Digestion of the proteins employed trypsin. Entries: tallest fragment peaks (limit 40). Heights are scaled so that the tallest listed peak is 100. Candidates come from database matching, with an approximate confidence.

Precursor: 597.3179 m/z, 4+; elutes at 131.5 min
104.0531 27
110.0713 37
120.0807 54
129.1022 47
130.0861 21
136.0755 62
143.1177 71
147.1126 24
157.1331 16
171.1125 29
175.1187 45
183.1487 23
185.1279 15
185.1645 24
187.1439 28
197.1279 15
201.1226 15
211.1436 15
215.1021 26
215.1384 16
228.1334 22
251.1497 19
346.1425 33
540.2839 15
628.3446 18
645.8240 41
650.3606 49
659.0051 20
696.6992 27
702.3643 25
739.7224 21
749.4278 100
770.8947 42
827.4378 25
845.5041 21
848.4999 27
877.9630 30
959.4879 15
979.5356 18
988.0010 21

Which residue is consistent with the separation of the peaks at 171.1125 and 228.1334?
Gap of 57.0209 observed, consistent with residue mass 57.0215 for glycine (G).

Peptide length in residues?
Residue count: 21.

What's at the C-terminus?
Arginine [R].

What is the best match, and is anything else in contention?
GLGALGYTLHLPDDEDRFLKR - very high

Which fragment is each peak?
143.1177 [a2], 136.0755 [imm Y], 120.0807 [imm F], 175.1187 [y1], 770.8947 [y12++], 645.8240 [y10++], 110.0713 [imm H], 877.9630 [y14++], 171.1125 [b2], 187.1439 [int(TL-CO)], 696.6992 [y17+++], 827.4378 [y13++], 702.3643 [y11++], 183.1487 [int(LP-CO)], 228.1334 [b3], 988.0010 [y16++], 659.0051 [y16+++], 251.1497 [int(LH)], 215.1384 [int(TL)], 157.1331 [int(AL-CO)], 185.1279 [int(AL)], 197.1279 [int(TL-H2O)], 959.4879 [y15++], 211.1436 [int(LP)]